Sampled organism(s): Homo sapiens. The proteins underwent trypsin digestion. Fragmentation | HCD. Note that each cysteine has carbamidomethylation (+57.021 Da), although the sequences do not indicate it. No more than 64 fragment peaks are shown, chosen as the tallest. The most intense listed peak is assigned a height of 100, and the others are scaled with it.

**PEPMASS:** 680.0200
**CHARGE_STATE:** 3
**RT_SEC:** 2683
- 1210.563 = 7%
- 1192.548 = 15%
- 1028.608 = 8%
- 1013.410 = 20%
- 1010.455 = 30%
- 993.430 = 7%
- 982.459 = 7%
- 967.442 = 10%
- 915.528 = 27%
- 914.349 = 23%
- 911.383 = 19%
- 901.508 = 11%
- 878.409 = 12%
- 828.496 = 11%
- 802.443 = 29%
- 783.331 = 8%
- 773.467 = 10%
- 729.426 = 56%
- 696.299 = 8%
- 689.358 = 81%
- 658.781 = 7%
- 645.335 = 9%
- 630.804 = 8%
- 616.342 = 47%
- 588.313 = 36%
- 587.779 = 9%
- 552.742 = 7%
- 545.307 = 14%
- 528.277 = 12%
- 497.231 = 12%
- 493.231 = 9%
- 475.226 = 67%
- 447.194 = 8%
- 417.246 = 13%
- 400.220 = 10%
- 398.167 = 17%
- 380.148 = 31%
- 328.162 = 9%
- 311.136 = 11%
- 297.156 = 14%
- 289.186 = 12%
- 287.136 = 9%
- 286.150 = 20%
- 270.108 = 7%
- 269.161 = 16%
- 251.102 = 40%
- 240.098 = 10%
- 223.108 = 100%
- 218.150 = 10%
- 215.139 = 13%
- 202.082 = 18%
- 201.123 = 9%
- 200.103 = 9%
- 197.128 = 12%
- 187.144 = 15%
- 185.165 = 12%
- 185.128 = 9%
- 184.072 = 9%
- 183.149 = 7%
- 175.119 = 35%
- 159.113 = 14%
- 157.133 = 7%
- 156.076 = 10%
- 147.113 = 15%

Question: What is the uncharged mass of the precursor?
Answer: Computed: 2037.038 Da. Method: (m/z − 1.00728) × 3.

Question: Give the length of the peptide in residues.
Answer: Residues: 20.

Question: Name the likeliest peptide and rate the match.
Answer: [Carbamyl]-GTLSDEHAGVISVLAQQAAK [fairly high, 90%]

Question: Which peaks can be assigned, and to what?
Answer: {"729.426": "y7", "616.342": "y6", "1010.455": "b10", "915.528": "y9", "911.383": "b9", "202.082": "b2", "147.113": "y1", "297.156": "b3-H2O", "545.307": "y5", "417.246": "y4", "289.186": "y3", "528.277": "y5-NH3", "828.496": "y8", "218.150": "y2", "400.220": "y4-NH3", "184.072": "b2-H2O", "328.162": "AQQ internal", "201.123": "y2-NH3", "447.194": "b9-H2O^2+", "783.331": "b7", "1028.608": "y10", "982.459": "a10", "1210.563": "b12"}

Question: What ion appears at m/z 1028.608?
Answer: m/z 1028.608: y10, the last 10 residues (ISVLAQQAAK), charge 1+.

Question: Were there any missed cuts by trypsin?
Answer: No missed sites.

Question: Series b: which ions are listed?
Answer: b2, b7, b9, b10 and b12.

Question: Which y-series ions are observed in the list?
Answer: y1, y2, y3, y4, y5, y6, y7, y8, y9 and y10.